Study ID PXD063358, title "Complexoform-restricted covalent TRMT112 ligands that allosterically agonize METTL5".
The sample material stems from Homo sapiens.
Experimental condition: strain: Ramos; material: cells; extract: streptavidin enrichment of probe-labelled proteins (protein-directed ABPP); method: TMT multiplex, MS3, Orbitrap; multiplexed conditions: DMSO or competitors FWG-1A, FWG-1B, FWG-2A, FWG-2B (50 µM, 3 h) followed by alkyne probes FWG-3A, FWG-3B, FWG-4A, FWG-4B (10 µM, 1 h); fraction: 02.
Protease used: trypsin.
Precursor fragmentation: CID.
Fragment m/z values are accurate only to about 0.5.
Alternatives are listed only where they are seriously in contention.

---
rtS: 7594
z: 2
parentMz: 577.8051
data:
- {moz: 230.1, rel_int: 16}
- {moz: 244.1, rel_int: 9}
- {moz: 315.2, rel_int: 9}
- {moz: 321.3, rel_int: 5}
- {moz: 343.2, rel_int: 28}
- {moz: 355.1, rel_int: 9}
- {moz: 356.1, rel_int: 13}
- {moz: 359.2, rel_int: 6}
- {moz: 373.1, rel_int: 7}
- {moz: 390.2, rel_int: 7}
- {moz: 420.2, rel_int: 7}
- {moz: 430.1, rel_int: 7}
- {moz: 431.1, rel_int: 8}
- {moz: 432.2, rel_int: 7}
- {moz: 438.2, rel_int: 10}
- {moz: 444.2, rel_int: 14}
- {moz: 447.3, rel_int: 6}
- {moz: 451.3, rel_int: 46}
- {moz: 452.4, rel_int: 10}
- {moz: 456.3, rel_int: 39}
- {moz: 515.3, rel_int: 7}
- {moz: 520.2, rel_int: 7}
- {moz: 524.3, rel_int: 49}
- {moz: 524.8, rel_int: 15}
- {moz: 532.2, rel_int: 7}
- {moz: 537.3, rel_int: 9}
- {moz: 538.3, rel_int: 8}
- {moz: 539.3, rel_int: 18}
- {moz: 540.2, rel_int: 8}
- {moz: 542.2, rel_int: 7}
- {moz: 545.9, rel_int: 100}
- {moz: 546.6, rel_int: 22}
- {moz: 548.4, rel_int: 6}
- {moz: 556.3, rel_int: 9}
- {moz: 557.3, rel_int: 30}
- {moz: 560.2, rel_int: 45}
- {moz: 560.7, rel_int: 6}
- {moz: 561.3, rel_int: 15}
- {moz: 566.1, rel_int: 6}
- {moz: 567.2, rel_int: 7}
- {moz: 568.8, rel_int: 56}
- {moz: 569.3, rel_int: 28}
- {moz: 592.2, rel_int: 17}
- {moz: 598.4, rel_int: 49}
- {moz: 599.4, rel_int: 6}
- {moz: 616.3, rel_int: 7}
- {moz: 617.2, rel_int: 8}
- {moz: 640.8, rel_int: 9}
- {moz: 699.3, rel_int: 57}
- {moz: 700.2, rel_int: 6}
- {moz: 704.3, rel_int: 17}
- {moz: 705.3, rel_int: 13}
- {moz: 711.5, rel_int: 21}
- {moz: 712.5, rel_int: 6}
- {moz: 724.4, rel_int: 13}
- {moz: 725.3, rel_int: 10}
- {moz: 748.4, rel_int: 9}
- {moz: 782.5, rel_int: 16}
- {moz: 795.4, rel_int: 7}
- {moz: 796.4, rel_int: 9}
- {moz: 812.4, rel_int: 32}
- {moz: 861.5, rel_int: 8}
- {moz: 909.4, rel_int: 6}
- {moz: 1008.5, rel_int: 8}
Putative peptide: DQEALM[Oxidation]K[TMTpro]
Confidence: high
Other possibilities: nothing close
Modifications: oxidation on M6 and a TMTpro tag on K7; Calculated mass: 1153.5974 Da; Protein: Myb-binding protein 1A (MYBBP1A, Q9BQG0); Protein's organism: Homo sapiens; Measured neutral mass: 1153.596 Da; Residues the ladder does not order: D1-Q2
Fragment matches: {"244.1": "b2", "355.1": "b3-H2O", "356.1": "b3-NH3", "373.1": "b3", "444.2": "b4", "451.3": "y1", "452.4": "y1 isotope", "456.3": "y5++", "539.3": "b5-H2O", "557.3": "b5", "568.8": "precursor-H2O++", "598.4": "y2", "599.4": "y2 isotope", "704.3": "b6", "711.5": "y3", "712.5": "y3 isotope", "782.5": "y4"}